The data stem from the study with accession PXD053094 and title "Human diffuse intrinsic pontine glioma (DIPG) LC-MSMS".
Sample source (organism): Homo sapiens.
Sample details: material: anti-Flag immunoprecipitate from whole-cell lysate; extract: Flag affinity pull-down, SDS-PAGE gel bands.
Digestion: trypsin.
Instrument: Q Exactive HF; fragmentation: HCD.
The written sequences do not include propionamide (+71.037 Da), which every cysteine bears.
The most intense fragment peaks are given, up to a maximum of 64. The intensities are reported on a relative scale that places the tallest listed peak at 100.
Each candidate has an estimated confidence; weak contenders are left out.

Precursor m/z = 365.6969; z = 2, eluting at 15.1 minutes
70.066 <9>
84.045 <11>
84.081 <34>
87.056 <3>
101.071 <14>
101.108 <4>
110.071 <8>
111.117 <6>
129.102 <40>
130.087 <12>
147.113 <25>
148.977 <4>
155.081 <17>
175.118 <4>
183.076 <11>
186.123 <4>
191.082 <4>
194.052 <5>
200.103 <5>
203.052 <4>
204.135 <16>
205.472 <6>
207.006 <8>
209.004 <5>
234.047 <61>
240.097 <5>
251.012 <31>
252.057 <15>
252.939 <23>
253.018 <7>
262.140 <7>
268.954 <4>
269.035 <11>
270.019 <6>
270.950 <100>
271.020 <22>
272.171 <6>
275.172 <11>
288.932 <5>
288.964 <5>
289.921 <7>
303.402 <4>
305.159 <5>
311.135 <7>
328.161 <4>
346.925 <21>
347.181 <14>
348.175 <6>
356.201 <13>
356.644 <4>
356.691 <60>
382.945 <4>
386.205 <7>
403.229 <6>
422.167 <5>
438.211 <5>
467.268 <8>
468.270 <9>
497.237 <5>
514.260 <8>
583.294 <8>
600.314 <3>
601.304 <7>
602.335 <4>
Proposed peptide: QAQQAGK
P(correct): 99%
Monoisotopic mass: 729.3770 Da | Share of listed intensity explained: 35% | Bond coverage: 5 of 6 | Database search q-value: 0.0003 | Protein: Enhancer of rudimentary homolog (ERH, P84090) | Residues: 98-104
Fragment assignments:
356.691 → precursor-H2O^2+
129.102 → y(1)-H2O
84.081 → immonium K-NH3
147.113 → y(1)
204.135 → y(2)
101.071 → a(1)
130.087 → y(1)-NH3
275.172 → y(3)
84.045 → immonium Q-NH3
183.076 → b(2)-NH3
514.260 → y(5)-NH3
386.205 → y(4)-NH3
311.135 → b(3)-NH3
403.229 → y(4)
200.103 → b(2)
438.211 → b(4)-H2O
186.123 → y(2)-H2O
101.108 → immonium K
328.161 → b(3)